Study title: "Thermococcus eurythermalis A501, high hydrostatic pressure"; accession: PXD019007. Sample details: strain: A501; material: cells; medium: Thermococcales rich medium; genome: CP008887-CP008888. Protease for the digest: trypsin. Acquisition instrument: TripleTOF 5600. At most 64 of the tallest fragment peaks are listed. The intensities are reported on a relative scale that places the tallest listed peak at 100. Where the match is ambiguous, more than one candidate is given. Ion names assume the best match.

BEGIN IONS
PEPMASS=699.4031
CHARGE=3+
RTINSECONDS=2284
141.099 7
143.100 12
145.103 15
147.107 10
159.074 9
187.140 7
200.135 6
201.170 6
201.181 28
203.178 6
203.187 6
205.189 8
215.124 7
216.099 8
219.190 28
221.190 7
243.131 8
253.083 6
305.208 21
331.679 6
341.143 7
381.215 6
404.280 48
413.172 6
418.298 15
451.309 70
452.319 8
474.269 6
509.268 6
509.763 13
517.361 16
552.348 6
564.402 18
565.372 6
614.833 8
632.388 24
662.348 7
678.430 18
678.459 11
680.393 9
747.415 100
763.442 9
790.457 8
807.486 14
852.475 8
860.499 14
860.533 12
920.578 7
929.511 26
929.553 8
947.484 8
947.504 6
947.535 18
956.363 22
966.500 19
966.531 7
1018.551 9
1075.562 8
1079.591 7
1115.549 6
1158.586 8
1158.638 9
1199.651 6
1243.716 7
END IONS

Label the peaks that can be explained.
{"y1": 451.309, "y2": 564.402, "y4": 807.486, "y5": 920.578, "b1": 404.280, "b2": 517.361, "b3": 632.388, "b4": 747.415, "b5": 860.499, "b6": 947.535, "y4-NH3": 790.457, "b6-H2O": 929.511, "b9-H2O": 1158.638, "internal SA": 159.074, "internal SAG": 216.099, "internal LE": 243.131}

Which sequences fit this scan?
[+304.2054]-VLDDLSAGTLENIK[+304.2054]
Confidence: secure, 99%
Also possible: none

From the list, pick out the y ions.
y1, y2, y4 and y5.

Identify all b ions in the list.
b1, b2, b3, b4, b5 and b6.

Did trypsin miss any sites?
There are none.